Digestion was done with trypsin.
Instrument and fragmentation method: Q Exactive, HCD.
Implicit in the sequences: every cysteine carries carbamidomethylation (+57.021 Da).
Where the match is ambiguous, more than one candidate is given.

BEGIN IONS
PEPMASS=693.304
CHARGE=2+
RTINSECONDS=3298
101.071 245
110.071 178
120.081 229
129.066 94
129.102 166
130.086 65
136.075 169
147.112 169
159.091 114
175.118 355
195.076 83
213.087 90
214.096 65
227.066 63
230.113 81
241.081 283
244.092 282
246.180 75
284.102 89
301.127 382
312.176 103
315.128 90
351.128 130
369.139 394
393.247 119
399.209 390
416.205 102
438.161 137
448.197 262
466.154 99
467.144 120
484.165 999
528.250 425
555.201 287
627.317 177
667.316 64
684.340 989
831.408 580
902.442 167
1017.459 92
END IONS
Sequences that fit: {"[Gln->pyro-Glu]-QEQDAFGVESHR": "almost certain"}
Modified residues: cyclisation to pyroglutamate on the N-terminus
Elemental formula: C58H84N18O22
Theoretical neutral mass: 1384.6008 Da
Intensity explained: 75%
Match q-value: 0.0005
Observed mass: 1384.593 Da
Residues whose order the peaks leave open: Q1-E2
Identified fragments: 175.118 = y1; 312.176 = y2; 399.209 = y3; 528.250 = y4; 627.317 = y5; 684.340 = y6; 831.408 = y7; 416.205 = y7^2+; 902.442 = y8; 241.081 = b2; 369.139 = b3; 484.165 = b4; 555.201 = b5; 667.316 = y6-NH3; 351.128 = b3-H2O; 466.154 = b4-H2O; 467.144 = b4-NH3; 213.087 = a2; 244.092 = internal QD; 315.128 = internal QDA; 101.071 = Q immonium; 110.071 = H immonium; 120.081 = F immonium